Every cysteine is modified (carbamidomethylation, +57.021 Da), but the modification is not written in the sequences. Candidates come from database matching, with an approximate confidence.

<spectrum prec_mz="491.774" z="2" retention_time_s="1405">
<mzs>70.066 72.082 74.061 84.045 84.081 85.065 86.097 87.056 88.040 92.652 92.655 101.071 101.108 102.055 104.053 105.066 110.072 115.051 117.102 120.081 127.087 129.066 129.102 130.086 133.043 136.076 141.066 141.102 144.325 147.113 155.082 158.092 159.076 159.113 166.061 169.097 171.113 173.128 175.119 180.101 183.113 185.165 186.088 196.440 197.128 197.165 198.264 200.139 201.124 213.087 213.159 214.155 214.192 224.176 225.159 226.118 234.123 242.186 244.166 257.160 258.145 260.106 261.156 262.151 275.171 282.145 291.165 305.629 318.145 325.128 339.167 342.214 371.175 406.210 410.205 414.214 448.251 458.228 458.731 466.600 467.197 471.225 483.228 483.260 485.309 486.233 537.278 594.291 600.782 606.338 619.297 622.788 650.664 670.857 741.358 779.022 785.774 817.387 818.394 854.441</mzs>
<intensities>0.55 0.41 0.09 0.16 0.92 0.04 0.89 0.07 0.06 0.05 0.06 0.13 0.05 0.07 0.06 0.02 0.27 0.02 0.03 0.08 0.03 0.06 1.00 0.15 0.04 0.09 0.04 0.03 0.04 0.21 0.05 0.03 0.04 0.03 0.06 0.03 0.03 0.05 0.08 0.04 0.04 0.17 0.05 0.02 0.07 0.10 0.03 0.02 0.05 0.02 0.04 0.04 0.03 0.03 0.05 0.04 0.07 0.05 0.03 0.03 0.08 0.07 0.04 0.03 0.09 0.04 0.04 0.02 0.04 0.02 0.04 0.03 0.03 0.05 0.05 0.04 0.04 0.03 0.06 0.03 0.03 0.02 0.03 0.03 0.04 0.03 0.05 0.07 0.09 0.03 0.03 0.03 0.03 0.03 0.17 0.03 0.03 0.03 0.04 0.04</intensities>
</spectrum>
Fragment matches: y1 +K at 147.11 | y2 +Q at 275.17 | y3 +M at 406.21 | y5 +ST at 594.29 | y6 +F at 741.36 | y7 +I at 854.44 | b2 +KI at 242.19 | y1-H2O at 129.10 | y1-NH3 at 130.09 | y2-H2O at 257.16 | y2-NH3 at 258.15 | b2-H2O at 224.18 | b2-NH3 at 225.16 | b7-NH3++ at 410.21 | a1 at 101.11 | a2 at 214.19 | prec-NH3++ at 483.26 | FSTM internal at 467.20 | imm(T) at 74.06 | imm(Q-NH3) at 84.05 | imm(K-NH3) at 84.08 | imm(L/I) at 86.10 | imm(Q) at 101.07 | imm(M) at 104.05 | imm(F) at 120.08
Best match: KIFSTMQK
Confidence: secure
Modifications: none
Formula: C44H75N11O12S
Theoretical neutral mass: 981.5317 Da
Protein: Inositol-1-monophosphatase (LOC115570187, A0A671WEN1)
Location: 177-184
Organism: Sparus aurata
Residues the ladder does not order: S4-T5

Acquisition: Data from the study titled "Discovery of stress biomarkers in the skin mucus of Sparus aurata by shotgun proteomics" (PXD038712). Sample species: Sparus aurata. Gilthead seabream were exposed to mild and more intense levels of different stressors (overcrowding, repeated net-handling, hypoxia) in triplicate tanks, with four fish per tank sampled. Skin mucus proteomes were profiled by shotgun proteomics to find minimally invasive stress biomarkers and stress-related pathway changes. The sample: material: skin mucus; treatment: hypoxia. The digesting enzyme was trypsin. Acquired on Q Exactive.